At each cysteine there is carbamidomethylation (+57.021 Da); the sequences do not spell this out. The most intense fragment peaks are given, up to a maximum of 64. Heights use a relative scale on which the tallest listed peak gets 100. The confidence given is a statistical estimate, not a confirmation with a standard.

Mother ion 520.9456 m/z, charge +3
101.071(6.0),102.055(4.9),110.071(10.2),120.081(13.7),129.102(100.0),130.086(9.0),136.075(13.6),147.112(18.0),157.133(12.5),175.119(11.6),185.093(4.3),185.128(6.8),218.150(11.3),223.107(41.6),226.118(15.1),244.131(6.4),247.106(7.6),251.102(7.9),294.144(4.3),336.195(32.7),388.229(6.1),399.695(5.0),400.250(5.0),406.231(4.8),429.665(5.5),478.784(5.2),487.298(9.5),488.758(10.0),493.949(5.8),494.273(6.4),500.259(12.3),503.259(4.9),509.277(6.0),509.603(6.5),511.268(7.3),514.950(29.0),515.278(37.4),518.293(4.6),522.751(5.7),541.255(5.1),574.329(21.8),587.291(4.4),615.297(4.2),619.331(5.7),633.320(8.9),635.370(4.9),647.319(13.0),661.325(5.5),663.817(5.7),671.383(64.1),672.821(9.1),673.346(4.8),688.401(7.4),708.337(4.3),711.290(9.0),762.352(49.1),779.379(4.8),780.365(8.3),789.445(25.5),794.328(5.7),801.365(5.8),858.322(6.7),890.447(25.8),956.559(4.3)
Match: SRQQFDKPSVVNR (prob. 0.99)
Modified residues: none | Mass error: -1.2 ppm | Matched intensity: 33% | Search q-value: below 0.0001 | Protein: Small ribosomal subunit protein bS21 (rpsU, A0A3E4L322) | Protein positions: 34-46 | Protein's organism: Bacteroides intestinalis | Neutral mass: 1559.815 Da | Order not fixed by the main ion series: S1-Q4, V11-N12
Ion assignments:
101.071(6.0) Imm-Q,102.055(4.9) none,110.071(10.2) none,120.081(13.7) Imm-F,129.102(100.0) none,130.086(9.0) none,136.075(13.6) none,147.112(18.0) none,157.133(12.5) none,175.119(11.6) y1,185.093(4.3) none,185.128(6.8) none,218.150(11.3) none,223.107(41.6) none,226.118(15.1) none,244.131(6.4) none,247.106(7.6) none,251.102(7.9) none,294.144(4.3) none,336.195(32.7) y6++,388.229(6.1) y3,399.695(5.0) none,400.250(5.0) none,406.231(4.8) none,429.665(5.5) none,478.784(5.2) none,487.298(9.5) y4,488.758(10.0) none,493.949(5.8) none,494.273(6.4) none,500.259(12.3) b4,503.259(4.9) none,509.277(6.0) none,509.603(6.5) none,511.268(7.3) none,514.950(29.0) none,515.278(37.4) none,518.293(4.6) none,522.751(5.7) none,541.255(5.1) none,574.329(21.8) y5,587.291(4.4) none,615.297(4.2) none,619.331(5.7) a5,633.320(8.9) none,635.370(4.9) none,647.319(13.0) b5,661.325(5.5) none,663.817(5.7) none,671.383(64.1) y6,672.821(9.1) none,673.346(4.8) none,688.401(7.4) none,708.337(4.3) none,711.290(9.0) none,762.352(49.1) b6,779.379(4.8) none,780.365(8.3) none,789.445(25.5) none,794.328(5.7) none,801.365(5.8) none,858.322(6.7) none,890.447(25.8) b7,956.559(4.3) none

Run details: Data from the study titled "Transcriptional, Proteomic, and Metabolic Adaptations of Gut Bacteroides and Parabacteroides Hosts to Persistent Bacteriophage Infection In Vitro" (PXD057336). Proteolysis was carried out with trypsin. How were the spectra acquired? On Orbitrap Exploris 480, using HCD.